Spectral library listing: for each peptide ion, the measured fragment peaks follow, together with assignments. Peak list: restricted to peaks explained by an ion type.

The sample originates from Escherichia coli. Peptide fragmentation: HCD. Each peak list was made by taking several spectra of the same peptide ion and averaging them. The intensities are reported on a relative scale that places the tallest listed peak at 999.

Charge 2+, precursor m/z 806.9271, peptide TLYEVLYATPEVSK
129.102 202 y1-H2O
130.086 97 y1-NH3
136.076 999 imm(Y)
147.113 197 y1
171.113 97 internal TP-CO
185.165 92 internal VL-CO
187.144 973 a2
197.128 82 b2-H2O
199.107 116 internal TP
201.124 161 internal EV-CO
213.160 92 internal VL
215.139 687 b2
216.139 64 y2-H2O
227.102 239 internal PE
229.118 94 internal EV
234.145 249 y2
249.160 97 internal LY-CO
265.118 201 internal YE-CO
277.155 121 internal LY
293.113 704 internal YE
326.171 250 internal PEV
333.214 176 y3
342.203 56 internal EVL
360.192 66 b3-H2O
378.203 237 b3
392.182 322 internal YEV
406.198 97 internal LYE
413.203 76 internal PEVS
479.251 61 a4
489.233 109 b4-H2O
507.245 357 b4
559.309 973 y5
578.319 90 a5
588.303 161 b5-H2O
606.313 159 b5
660.357 396 y6
701.386 82 b6-H2O
713.382 67 y7-H2O
731.394 478 y7
876.448 71 y8-H2O
894.456 805 y8
1007.541 648 y9
1106.609 286 y10
1235.649 193 y11
1398.716 179 y12
Probability: 0.99

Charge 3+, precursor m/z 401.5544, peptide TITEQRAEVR
101.071 77 imm(Q)
102.055 31 imm(E)
112.087 27 imm(R-NH3)
158.092 29 y1-NH3
175.119 169 y1
187.144 668 a2
197.129 41 b2-H2O
203.103 27 internal TE-CO
211.108 23 internal EV-H2O
215.139 74 b2
229.118 58 internal EV
231.097 19 internal TE
274.188 187 y2
379.717 166 y6 2+
395.552 25 precursor-H2O 3+
444.238 52 y7 2+
474.266 27 y4
494.762 999 y8 2+
551.304 87 y9 2+
741.401 30 y6-NH3
Probability: 0.99